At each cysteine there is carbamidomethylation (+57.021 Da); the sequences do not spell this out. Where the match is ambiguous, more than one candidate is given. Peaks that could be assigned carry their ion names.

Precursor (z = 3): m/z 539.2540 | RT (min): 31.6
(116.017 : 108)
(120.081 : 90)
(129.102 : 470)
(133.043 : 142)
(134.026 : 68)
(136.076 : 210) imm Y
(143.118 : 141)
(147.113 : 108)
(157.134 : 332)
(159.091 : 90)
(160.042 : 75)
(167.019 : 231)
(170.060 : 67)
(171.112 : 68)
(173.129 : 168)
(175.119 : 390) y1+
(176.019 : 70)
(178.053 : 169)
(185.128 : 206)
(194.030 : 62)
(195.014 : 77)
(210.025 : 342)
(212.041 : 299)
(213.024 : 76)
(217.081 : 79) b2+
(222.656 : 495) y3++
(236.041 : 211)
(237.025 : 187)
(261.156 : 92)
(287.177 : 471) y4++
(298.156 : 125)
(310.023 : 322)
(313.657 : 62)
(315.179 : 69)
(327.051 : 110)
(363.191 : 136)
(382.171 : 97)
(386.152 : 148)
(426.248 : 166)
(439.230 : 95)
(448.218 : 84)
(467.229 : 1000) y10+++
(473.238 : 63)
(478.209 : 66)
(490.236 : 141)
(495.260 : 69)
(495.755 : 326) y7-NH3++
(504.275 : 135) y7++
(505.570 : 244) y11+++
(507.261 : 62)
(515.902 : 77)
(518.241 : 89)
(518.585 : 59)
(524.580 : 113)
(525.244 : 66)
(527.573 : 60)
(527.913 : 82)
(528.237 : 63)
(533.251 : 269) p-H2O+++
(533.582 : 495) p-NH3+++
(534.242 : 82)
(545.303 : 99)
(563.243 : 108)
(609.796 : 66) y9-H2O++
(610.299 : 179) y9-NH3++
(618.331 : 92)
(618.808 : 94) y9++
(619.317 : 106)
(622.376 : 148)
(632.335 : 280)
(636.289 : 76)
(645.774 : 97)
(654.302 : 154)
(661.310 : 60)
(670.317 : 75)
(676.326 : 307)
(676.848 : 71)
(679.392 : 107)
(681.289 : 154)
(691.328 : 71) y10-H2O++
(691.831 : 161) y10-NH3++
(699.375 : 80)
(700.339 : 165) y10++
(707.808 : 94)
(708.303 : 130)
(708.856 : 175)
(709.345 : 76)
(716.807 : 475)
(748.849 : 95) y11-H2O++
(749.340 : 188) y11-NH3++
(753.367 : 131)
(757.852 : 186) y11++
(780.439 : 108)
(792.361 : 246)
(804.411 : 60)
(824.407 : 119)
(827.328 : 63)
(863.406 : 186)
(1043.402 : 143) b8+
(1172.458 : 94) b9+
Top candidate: TN[Deamidated]YNDRYDEIRR
Est. probability: 99%
Mods: deamidation on N2; Theoretical neutral mass: 1614.7386 Da; Cleavages seen: 7 of 11; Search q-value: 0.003; Organism: Homo sapiens; Precursor neutral mass: 1614.740 Da; Order not fixed by the main ion series: N4-D5, R6-D8, I10-R11

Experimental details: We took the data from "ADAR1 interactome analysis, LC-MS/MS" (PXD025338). Source organism: Homo sapiens. Experimental condition: strain: HEK-293T; material: cells. For digestion, trypsin was used. Spectra from Q Exactive, fragmentation method HCD.